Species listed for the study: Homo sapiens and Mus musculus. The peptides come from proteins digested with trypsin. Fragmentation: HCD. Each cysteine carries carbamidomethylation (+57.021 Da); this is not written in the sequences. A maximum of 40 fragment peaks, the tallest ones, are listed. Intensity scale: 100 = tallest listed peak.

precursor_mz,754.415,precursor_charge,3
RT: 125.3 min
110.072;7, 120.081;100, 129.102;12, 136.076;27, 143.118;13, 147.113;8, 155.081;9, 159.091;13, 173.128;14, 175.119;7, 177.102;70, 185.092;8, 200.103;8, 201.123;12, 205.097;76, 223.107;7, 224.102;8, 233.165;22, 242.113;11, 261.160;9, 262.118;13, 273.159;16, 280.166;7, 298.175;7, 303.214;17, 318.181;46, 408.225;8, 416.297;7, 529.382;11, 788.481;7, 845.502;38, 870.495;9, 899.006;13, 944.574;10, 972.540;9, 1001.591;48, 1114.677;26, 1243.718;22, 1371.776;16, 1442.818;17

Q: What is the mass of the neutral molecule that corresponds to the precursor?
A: The m/z less the proton mass (1.00728), all multiplied by 3, is 2260.223 Da.

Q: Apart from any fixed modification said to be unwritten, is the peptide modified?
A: None.

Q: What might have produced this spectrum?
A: GFLFGPSLAQELGVGCVLIRK
Match confidence: 90%

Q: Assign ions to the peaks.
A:
- 120.08: immonium F
- 129.10: y1-18
- 147.11: y1
- 155.08: int GP
- 173.13: int SL-28
- 177.10: a2
- 185.09: int PS
- 200.10: int AQ
- 201.12: int SL
- 205.10: b2
- 224.10: int GPS-18
- 233.17: int FL-28
- 242.11: int GPS
- 261.16: int FL
- 280.17: int PSL-18
- 298.18: int PSL
- 303.21: y2
- 318.18: b3
- 408.23: int FLF
- 416.30: y3
- 529.38: y4
- 788.48: y6
- 845.50: y7
- 870.50: y16^2
- 899.01: y17^2
- 944.57: y8
- 972.54: y18^2
- 1001.59: y9
- 1114.68: y10
- 1243.72: y11
- 1371.78: y12
- 1442.82: y13

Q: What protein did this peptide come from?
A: Adenine phosphoribosyltransferase (Aprt, P08030, Mus musculus), residues 68 to 88.

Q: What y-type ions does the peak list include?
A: y1, y2, y3, y4, y6, y7, y8, y9, y10, y11, y12, y13, y16, y17 and y18.

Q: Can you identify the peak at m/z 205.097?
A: The ion b2 gives the peak at m/z 205.097; it corresponds to the first 2 residues (GF), charge 1+.